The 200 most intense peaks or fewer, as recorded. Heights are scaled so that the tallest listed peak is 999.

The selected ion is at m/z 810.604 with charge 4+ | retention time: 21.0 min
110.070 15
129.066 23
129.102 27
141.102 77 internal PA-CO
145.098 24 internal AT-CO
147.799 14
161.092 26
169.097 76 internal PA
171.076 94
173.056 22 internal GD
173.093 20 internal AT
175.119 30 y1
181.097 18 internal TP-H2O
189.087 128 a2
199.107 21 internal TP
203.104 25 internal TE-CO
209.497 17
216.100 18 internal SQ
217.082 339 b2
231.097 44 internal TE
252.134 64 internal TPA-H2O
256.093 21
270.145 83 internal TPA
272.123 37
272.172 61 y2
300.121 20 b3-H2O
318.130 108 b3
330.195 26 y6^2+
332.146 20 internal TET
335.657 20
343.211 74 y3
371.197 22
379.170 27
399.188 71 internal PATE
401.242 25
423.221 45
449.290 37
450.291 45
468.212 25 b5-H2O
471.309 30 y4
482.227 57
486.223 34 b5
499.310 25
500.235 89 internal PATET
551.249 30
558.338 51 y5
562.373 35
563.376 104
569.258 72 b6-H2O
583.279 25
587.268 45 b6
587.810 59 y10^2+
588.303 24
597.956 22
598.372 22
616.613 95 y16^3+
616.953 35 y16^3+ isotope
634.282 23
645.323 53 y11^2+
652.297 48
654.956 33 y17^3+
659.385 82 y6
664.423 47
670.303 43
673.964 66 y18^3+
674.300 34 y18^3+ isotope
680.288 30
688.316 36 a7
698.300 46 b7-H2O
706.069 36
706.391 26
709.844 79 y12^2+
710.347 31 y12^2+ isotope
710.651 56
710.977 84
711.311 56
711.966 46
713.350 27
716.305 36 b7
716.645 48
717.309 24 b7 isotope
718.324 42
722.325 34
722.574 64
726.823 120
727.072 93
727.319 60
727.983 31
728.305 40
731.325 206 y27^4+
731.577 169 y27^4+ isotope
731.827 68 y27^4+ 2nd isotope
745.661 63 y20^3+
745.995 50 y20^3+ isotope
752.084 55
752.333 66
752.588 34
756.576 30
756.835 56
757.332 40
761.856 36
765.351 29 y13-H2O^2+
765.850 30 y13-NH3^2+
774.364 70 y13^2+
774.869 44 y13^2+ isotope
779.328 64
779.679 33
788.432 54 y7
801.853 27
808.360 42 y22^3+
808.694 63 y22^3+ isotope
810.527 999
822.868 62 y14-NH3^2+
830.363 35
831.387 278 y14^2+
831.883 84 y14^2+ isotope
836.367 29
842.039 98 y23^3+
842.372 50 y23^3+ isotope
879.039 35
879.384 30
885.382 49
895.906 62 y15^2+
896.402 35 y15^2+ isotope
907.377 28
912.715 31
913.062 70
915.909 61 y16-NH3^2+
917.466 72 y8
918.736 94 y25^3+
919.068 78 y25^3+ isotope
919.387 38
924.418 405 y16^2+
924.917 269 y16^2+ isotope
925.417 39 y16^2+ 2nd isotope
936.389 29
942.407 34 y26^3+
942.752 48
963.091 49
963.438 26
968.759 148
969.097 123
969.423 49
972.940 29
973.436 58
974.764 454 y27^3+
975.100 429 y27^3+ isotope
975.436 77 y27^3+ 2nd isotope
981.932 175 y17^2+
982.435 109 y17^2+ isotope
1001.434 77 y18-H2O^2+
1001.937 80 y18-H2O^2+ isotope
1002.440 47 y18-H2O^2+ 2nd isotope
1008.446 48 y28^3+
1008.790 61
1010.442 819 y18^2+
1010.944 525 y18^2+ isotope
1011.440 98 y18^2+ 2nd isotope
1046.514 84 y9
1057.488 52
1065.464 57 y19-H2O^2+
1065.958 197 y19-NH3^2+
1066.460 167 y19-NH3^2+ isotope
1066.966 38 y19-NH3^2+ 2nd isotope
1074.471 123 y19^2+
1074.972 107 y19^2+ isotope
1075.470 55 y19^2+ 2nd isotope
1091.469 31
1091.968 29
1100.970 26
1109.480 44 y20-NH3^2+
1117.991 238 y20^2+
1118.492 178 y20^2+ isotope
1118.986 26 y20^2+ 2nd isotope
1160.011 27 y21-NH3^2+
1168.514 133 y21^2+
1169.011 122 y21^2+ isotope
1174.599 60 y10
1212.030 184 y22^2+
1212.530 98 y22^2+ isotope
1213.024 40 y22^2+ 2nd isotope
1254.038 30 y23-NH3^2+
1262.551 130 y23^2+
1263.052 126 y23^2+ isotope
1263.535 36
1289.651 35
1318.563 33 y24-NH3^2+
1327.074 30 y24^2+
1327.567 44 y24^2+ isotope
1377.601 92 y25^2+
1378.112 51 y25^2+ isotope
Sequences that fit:
1. TDTPATETSTSQGDGENEEDKEEETSKAPR (almost certain, 99%)
Mods: none; Elemental formula: C127H203N37O62; Calculated monoisotopic mass: 3238.3869 Da; Intensity explained: 70%; Cleavages seen: 28 of 29; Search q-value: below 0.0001; Taxon: Pisum sativum; Observed mass: 3238.387 Da; Order taken from the database: T1-D2

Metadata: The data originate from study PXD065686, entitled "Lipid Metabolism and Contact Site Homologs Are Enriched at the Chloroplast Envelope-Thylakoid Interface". Sample source (organism): Lathyrus oleraceus. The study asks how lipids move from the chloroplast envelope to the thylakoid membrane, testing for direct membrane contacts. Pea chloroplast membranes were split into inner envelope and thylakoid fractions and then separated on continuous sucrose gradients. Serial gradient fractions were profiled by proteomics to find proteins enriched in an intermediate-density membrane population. Protein cleavage by trypsin. The instrument was Orbitrap Eclipse.